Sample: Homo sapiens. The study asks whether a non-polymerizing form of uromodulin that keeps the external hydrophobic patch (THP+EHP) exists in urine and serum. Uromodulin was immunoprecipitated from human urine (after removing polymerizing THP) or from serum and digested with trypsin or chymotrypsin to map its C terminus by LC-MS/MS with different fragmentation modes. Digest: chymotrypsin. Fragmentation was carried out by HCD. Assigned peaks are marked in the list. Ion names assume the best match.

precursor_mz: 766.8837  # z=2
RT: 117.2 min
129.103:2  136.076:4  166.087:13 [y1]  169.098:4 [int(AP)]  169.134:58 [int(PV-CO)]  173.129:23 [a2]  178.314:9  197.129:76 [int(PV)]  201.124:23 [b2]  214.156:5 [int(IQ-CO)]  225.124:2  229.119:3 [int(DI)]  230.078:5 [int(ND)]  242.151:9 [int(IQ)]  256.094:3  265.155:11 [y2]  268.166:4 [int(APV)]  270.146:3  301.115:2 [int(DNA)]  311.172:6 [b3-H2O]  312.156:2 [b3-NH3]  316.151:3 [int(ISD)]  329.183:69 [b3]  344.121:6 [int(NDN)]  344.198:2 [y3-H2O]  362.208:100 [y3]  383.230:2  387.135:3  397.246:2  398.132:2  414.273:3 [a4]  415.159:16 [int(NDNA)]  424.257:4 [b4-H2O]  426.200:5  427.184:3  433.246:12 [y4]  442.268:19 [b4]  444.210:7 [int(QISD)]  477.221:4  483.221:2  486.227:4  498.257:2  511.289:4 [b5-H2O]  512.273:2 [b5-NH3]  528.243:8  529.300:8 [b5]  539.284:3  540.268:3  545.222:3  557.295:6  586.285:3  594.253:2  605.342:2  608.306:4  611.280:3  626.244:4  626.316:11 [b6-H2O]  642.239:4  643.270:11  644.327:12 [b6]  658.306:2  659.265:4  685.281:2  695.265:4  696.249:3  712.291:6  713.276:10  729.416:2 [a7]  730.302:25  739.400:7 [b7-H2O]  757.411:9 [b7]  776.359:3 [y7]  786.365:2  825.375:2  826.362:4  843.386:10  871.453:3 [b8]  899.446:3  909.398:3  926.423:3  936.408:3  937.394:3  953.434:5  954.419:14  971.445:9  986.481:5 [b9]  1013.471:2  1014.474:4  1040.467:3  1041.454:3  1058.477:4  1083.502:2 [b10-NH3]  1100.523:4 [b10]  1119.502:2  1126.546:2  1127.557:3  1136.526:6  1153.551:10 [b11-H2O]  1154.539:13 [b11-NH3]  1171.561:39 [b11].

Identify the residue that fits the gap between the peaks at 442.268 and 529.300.
The observed gap, 87.032, agrees with the residue mass of serine (S), 87.032.

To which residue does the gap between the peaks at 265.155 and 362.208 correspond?
The two peaks differ by 97.053; this matches proline (P), residue mass 97.053.

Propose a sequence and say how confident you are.
SIQISDINDNAPVF (prob. 99%)

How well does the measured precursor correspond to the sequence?
The deviation from the calculated m/z of 766.8832 is +0.7 ppm.